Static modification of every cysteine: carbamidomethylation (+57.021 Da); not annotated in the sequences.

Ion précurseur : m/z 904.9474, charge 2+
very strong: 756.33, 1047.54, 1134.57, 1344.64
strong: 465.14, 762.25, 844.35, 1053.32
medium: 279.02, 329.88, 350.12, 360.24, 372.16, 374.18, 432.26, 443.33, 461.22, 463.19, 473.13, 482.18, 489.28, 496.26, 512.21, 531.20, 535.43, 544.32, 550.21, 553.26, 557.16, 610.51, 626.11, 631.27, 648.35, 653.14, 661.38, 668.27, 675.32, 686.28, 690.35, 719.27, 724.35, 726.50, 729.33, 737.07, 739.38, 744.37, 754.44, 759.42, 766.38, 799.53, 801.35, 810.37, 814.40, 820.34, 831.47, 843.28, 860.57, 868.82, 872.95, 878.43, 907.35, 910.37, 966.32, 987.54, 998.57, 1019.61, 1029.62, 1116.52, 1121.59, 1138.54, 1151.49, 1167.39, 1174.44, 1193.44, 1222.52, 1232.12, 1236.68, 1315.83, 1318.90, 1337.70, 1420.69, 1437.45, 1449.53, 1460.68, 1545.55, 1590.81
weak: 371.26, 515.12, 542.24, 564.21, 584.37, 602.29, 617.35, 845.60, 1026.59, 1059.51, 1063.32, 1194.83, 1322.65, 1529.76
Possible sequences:
- YDADPLSFGSPDAINVK: 0.99
PTMs: none | Molecular formula: C81H121N19O28 | Precursor error: +9.6 ppm | Explained intensity: 50% | Cleavages seen: 10 of 16 | Protein: Serine-threonine kinase receptor-associated protein (CGC20_32750, A0A3Q8IHK6) | Location: 151-167 | Organism: Leishmania donovani | Neutral mass: 1807.880 Da
Marked peaks: 360.24 is y3 +NVK; 473.13 is y4 +I; 544.32 is y5 +A; 756.33 is y7 +PD; 843.28 is y8 +S; 1047.54 is y10 +FG; 1134.57 is y11 +S; 1344.64 is y13 +PL; 279.02 is b2 +YD; 350.12 is b3 +A; 465.14 is b4 +D; 675.32 is b6 +PL; 762.25 is b7 +S; 966.32 is b9 +FG; 1053.32 is b10 +S; 1449.53 is b14; 739.38 is y7-NH3; 1116.52 is y11-H2O; 814.40 is y16-H2O^2; 744.37 is b7-H2O; 1545.55 is b15-H2O

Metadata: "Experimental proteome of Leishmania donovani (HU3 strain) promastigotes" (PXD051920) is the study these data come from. Material from Leishmania donovani was analysed. The sample: strain: HU3; material: promastigote cells; time: mid-logarithmic growth phase; medium: RPMI with 10% fetal bovine serum and hemin. The peptides come from proteins digested with trypsin. Mass spectrometer: LTQ Orbitrap Velos. MS2 resolution: low (0.5 m/z tolerance).